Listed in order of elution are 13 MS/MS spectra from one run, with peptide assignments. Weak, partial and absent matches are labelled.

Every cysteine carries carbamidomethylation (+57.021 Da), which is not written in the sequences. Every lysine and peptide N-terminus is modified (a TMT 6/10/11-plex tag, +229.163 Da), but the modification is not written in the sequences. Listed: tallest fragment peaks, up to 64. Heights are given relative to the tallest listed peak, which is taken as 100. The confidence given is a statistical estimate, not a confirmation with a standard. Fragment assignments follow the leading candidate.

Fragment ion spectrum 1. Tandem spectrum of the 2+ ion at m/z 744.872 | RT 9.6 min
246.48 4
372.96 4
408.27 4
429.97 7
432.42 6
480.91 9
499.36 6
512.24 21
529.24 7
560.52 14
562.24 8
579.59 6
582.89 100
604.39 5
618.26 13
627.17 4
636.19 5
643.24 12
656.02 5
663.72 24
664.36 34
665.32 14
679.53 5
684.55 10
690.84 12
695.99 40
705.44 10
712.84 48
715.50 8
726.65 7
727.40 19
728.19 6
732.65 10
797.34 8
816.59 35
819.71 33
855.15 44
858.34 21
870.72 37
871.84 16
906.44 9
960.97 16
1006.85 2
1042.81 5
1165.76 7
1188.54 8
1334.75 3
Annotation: no assignments
Top hit: no confident match

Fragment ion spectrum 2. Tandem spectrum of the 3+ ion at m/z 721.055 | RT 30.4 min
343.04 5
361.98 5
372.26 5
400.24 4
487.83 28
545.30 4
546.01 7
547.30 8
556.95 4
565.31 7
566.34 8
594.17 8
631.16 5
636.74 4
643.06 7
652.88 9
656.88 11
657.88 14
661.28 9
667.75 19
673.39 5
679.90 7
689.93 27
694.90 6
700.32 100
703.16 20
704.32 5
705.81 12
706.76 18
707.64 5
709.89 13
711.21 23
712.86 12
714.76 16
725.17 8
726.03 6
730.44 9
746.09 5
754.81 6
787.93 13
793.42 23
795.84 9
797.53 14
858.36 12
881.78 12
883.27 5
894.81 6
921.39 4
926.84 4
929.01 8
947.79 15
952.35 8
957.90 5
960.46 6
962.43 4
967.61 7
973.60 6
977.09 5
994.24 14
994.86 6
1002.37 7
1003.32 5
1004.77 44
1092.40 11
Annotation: no assignments
Top hit: not identified

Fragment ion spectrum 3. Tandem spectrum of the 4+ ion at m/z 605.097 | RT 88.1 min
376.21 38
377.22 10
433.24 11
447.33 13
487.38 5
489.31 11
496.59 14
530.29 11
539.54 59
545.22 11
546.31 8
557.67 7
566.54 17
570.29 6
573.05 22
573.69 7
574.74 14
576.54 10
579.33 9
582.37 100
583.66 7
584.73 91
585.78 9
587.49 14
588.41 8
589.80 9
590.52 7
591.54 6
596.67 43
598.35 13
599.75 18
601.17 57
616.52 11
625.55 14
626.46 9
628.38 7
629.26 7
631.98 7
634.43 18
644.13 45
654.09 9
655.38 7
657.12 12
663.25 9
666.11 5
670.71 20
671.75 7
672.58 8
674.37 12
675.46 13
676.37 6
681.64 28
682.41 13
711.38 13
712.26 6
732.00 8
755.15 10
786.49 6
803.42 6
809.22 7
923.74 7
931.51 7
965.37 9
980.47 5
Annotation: no assignments
Top hit: unidentified

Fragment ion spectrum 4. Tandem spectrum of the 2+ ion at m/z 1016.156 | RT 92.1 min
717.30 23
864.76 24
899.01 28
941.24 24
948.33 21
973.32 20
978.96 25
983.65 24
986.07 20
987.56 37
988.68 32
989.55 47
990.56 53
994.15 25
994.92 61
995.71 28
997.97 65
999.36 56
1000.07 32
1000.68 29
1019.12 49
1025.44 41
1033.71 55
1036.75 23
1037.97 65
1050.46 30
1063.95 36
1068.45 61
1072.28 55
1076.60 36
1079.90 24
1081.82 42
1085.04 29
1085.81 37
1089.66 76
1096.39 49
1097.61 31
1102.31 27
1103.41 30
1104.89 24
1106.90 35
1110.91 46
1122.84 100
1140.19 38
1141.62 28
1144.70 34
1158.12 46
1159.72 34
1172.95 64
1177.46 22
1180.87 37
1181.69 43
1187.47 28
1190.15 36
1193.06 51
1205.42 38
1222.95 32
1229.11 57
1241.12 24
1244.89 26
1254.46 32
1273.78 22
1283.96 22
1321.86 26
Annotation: no assignments
Top hit: not identified

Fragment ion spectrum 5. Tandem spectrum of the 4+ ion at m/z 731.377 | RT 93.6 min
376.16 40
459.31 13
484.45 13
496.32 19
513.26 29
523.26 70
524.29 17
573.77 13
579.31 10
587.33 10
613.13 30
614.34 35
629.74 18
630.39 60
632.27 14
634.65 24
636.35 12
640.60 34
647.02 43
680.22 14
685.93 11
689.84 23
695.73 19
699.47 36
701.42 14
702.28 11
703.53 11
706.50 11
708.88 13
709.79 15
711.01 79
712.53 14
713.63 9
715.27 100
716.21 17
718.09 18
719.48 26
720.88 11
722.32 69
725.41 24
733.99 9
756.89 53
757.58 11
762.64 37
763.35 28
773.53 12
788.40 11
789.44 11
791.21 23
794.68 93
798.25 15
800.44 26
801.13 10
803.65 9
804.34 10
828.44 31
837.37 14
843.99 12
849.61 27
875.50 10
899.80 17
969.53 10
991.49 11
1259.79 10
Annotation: no assignments
Top hit: unidentified

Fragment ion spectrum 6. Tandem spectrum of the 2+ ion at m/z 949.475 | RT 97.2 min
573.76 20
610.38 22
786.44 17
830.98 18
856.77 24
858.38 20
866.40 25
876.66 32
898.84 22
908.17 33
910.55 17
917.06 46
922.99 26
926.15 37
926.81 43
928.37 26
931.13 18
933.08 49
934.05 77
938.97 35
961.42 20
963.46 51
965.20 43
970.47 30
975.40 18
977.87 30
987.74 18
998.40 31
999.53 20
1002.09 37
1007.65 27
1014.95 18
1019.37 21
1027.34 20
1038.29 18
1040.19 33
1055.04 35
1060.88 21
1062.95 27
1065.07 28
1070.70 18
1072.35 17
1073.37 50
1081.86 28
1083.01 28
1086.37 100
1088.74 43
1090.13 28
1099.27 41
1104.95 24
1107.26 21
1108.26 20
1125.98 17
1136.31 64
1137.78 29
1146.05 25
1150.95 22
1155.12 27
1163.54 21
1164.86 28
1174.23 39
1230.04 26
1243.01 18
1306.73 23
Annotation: no assignments
Top hit: not identified

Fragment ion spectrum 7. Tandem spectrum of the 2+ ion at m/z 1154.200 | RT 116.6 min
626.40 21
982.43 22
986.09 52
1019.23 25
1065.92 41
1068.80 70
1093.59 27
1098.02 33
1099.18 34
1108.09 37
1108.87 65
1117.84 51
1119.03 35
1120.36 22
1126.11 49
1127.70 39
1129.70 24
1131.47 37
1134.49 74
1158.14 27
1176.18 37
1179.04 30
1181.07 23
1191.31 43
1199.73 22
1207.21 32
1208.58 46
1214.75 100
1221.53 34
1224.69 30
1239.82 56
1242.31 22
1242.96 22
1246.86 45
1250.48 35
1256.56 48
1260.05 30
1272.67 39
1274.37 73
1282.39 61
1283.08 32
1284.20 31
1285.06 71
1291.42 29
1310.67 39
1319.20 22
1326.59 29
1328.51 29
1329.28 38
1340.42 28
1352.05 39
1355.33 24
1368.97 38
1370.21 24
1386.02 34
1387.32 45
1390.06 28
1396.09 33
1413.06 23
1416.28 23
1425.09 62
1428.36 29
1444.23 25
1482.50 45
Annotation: no assignments
Top hit: unknown

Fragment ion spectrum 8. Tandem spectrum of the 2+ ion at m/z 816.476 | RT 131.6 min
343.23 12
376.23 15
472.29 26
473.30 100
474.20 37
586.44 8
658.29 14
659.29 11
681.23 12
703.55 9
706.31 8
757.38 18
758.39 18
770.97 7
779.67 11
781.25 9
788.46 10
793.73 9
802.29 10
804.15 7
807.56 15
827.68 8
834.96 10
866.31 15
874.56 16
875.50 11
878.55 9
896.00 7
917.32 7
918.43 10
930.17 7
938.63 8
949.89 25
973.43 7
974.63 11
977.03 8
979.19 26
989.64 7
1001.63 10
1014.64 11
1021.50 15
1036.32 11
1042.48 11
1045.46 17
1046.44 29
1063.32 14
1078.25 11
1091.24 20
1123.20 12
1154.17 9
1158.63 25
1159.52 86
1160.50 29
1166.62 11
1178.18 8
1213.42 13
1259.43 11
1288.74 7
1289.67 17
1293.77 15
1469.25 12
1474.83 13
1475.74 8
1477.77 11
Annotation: no assignments
Top hit: no peptide assigned

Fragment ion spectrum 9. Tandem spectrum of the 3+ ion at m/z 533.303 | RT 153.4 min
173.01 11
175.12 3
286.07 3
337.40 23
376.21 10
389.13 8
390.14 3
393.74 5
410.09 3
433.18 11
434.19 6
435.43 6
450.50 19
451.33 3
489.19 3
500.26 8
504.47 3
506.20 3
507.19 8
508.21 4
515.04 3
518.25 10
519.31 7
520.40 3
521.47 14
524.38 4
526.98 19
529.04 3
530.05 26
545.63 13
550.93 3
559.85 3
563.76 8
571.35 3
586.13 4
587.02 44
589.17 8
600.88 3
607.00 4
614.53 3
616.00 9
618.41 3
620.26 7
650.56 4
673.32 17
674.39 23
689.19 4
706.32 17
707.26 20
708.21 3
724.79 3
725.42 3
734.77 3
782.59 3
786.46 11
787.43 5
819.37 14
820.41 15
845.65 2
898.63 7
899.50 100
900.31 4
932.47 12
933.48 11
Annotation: no assignments
Top hit: unidentified

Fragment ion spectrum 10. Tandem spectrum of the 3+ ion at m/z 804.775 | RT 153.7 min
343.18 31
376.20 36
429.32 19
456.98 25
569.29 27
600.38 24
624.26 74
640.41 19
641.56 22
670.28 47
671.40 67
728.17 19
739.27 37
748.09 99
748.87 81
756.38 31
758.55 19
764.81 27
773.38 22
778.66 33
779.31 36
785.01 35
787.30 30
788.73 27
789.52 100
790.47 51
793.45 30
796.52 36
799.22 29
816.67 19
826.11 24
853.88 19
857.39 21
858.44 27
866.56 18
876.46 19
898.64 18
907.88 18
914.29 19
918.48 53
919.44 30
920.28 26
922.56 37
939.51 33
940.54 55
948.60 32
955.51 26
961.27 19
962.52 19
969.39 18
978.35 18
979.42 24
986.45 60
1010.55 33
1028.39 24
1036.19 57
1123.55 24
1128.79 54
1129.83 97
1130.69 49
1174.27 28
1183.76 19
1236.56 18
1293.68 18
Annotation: no assignments
Top hit: no confident match

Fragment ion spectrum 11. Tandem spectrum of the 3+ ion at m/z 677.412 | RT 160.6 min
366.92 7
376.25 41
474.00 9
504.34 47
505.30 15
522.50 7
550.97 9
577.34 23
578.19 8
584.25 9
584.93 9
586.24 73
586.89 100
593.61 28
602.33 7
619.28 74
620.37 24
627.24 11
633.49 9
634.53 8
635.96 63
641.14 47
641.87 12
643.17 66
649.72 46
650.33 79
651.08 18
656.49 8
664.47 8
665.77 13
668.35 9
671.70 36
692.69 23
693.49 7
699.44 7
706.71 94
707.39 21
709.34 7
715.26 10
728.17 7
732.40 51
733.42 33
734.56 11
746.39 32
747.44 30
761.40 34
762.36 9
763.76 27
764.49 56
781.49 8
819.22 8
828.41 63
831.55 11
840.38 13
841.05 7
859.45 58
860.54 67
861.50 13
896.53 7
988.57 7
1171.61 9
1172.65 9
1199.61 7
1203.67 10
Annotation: no assignments
Top hit: no peptide assigned

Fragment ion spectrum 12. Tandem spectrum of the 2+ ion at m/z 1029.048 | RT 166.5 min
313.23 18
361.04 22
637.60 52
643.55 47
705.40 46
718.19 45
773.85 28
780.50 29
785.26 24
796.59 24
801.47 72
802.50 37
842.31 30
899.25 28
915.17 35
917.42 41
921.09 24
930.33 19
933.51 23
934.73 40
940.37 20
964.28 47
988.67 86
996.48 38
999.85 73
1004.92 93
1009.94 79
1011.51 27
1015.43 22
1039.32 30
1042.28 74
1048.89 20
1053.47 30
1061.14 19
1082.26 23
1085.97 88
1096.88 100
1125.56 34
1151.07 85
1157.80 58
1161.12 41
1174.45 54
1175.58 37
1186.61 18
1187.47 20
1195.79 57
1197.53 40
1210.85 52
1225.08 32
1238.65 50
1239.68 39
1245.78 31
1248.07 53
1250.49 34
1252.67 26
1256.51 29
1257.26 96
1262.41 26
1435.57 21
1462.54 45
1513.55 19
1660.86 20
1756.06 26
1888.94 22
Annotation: no assignments
Top hit: unidentified

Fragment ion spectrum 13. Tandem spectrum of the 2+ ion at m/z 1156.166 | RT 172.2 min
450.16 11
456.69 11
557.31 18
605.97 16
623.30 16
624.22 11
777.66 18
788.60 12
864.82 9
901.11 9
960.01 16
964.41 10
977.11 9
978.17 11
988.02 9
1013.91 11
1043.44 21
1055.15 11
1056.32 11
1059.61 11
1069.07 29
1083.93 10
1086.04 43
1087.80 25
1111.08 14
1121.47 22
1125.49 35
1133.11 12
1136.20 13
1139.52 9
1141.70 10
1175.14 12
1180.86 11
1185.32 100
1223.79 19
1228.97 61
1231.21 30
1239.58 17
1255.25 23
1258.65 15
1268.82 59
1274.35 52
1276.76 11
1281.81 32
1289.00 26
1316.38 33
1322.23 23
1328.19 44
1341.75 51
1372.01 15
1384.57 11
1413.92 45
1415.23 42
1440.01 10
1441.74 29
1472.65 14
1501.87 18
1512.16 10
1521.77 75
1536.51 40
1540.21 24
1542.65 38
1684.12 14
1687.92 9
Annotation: no assignments
Top hit: unknown

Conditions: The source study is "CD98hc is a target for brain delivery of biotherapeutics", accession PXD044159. In terms of species, the sample is from Homo sapiens. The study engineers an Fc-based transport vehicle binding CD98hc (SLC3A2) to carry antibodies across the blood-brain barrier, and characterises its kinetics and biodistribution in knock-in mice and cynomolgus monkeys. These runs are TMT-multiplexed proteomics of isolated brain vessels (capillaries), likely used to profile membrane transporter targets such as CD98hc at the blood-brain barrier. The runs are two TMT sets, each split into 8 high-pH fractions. For digestion, trypsin was used. Spectra were recorded on Orbitrap Fusion using CID fragmentation. Fragment tolerance: 0.5 m/z.